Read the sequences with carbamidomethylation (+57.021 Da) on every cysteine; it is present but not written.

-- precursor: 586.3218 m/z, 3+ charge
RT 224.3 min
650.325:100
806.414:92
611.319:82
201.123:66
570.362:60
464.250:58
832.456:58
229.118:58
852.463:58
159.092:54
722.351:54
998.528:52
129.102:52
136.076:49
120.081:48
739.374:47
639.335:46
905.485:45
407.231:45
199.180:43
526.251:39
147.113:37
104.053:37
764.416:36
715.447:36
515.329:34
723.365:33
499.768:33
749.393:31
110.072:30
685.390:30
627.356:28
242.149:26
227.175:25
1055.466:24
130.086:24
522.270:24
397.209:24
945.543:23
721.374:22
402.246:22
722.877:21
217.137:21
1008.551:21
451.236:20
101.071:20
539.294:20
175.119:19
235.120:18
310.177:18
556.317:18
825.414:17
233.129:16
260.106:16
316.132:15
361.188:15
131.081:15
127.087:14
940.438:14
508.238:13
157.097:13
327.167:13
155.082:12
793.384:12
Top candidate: [Carbamyl]-LLHDQVGVIQFGPYK, probability 99%
Modifications: carbamylation on the N-terminus
Theoretical neutral mass: 1755.9308 Da
Intensity explained: 46%
Bond coverage: 12 of 14
Protein: Coatomer subunit alpha (COPA, P53621)
Position in protein: 942-956
Organism: Homo sapiens
Order not fixed by the main ion series: L2-D4
Ion assignments:
147.113 → y1
310.177 → y2
407.231 → y3
464.250 → y4
611.319 → y5
739.374 → y6
852.463 → y7
1008.551 → y9
157.097 → b1
522.270 → b4
650.325 → b5
749.393 → b6
806.414 → b7
905.485 → b8
130.086 → y1-NH3
722.351 → y6-NH3
129.102 → a1
127.087 → GP-CO internal
155.082 → GP internal
242.149 → IQ internal
101.071 → imm(Q)
110.072 → imm(H)
120.081 → imm(F)
136.076 → imm(Y)
Probable second peptide in the scan: LLMLQNALTTMLPHHAGLNPR, charge 4, m/z 586.07; its peaks: y1 175.119, b2 227.175, y5 556.317, y6 627.356, y7 764.416, y9 998.528

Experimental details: The biological source of the sample is Homo sapiens. Conditions of this sample: material: cell line; strain: SNU119. The digest was prepared with trypsin. Fragmentation was done with HCD.